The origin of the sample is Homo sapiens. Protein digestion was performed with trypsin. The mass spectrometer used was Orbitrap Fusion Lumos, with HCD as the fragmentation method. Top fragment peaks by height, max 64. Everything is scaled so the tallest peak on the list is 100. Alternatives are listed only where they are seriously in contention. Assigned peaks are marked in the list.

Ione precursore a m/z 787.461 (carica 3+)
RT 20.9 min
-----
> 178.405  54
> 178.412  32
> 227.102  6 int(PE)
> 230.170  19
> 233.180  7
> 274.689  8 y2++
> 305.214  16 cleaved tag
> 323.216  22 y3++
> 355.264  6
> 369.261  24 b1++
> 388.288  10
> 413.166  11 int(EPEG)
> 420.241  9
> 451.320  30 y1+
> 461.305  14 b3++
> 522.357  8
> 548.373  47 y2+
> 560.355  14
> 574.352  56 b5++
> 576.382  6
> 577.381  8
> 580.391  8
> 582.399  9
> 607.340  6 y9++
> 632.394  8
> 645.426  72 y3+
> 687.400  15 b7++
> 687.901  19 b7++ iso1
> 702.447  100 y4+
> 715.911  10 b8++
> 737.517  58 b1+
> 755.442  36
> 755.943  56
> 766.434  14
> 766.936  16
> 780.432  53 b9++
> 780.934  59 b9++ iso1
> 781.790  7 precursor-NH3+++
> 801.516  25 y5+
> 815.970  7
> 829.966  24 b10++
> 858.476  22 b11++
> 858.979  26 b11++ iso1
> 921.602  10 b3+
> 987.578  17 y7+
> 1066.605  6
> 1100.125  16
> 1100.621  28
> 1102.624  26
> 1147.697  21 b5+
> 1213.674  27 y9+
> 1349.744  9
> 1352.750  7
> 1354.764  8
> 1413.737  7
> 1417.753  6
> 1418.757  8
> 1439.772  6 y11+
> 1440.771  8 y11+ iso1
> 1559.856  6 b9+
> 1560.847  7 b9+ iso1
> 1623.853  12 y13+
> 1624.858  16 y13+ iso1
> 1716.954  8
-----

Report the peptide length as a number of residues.
Residues: 14.

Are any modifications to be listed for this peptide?
Yes, namely a TMTpro tag on the N-terminus, a TMTpro tag on K1 and a TMTpro tag on K14.

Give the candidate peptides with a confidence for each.
(+304.21)-K(+304.21)PSPEPEGEVGPPK(+304.21)
Estimated confidence: 99%
Close rivals: none

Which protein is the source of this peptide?
Interferon regulatory factor 2-binding protein 2 (IRF2BP2, Q7Z5L9), residues 358 to 371.

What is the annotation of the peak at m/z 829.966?
At m/z 829.966: b10++, corresponding to the first 10 residues (KPSPEPEGEV), charge 2+.